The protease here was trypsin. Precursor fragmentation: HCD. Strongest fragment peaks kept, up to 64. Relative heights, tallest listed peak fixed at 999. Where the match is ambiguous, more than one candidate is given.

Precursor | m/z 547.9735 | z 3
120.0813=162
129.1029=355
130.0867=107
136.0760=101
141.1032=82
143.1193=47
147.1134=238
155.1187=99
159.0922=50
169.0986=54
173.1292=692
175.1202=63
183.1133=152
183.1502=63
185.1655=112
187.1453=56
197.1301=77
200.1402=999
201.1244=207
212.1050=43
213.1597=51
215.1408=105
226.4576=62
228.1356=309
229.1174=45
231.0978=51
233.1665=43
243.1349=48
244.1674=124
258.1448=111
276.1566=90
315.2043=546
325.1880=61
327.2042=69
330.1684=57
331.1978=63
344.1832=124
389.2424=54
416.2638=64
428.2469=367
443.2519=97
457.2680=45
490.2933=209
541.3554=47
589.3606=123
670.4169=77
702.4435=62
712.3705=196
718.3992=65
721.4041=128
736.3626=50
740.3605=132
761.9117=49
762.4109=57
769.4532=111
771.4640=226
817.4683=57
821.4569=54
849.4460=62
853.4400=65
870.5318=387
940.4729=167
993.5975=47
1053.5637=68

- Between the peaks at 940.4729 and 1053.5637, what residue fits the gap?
  gap=113.0908; residue=leucine or isoleucine (L/I); residue mass=113.0841

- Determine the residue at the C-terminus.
  Residue: lysine (K).

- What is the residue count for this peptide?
  Length: 14 residues.

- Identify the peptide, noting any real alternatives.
  SLERPELDLVTLEK
Estimated confidence: 99%

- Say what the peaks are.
  y1-H2O (129.1029), y1-NH3 (130.0867), y1 (147.1134), a2 (173.1292), b2-H2O (183.1133), b2 (201.1244), y2-H2O (258.1448), y2 (276.1566), b3 (330.1684), int(TLE) (344.1832), y3 (389.2424), int(VTLE) (443.2519), y8-NH3++ (457.2680), y4 (490.2933), y5 (589.3606), y6 (702.4435), b6 (712.3705), y12++ (721.4041), y7 (817.4683), parent++ (821.4569), b8 (940.4729), b9 (1053.5637)

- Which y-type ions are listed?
  y1, y2, y3, y4, y5, y6, y7 and y12.